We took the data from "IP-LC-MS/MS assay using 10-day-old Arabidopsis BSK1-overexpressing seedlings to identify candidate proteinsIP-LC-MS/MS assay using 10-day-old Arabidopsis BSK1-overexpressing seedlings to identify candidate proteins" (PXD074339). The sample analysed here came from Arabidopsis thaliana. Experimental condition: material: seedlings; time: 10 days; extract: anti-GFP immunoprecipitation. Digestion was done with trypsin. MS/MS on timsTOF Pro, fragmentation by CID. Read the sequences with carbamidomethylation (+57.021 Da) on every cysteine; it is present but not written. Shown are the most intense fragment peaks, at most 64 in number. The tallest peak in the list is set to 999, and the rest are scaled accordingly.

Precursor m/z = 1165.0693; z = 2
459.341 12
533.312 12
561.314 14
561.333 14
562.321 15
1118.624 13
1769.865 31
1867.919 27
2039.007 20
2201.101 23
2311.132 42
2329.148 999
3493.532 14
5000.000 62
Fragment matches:
ion	m/z
y10	1118.624
y17	1867.919
y20	2201.101
b6	561.314
Rank 1: GAYGIVCSAMNSETNESVAIKK - low, 60%
Precursor neutral mass: 2328.124 Da